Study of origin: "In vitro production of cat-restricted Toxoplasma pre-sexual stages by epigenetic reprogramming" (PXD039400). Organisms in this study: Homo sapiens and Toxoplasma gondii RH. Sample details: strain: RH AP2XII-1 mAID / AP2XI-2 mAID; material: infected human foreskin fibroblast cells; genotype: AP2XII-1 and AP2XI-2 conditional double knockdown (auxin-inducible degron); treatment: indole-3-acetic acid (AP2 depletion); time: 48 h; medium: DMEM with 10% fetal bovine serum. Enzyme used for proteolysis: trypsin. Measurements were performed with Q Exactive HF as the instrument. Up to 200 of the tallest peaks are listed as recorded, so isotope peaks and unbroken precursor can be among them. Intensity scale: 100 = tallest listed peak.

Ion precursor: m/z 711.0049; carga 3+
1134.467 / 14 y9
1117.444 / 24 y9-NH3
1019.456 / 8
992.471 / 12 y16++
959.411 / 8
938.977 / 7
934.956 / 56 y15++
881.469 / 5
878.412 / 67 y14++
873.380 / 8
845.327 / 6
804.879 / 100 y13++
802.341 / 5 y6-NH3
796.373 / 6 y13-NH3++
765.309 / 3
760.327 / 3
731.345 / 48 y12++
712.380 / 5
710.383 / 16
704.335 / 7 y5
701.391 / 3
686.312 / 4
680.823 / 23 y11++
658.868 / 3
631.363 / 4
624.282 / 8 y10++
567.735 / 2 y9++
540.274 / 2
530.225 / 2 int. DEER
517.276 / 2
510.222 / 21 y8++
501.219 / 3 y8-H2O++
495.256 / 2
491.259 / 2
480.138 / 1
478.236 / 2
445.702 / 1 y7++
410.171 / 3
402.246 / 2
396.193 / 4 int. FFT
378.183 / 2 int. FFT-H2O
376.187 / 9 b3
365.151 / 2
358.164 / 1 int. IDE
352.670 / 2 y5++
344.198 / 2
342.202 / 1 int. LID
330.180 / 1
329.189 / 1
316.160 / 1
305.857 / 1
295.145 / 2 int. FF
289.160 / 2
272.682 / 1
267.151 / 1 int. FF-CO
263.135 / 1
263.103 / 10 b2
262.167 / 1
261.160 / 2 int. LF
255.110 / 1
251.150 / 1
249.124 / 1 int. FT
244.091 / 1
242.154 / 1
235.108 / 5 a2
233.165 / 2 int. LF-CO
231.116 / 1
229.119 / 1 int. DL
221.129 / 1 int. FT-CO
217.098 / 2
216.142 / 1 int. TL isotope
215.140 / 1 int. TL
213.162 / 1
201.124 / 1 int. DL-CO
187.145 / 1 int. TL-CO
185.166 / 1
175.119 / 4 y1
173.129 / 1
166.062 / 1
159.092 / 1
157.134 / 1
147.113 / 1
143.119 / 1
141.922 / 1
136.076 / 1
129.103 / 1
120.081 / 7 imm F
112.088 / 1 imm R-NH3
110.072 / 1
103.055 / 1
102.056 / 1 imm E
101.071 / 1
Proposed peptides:
1. FDLFFTLIDEADEERDR (firm)
PTMs: none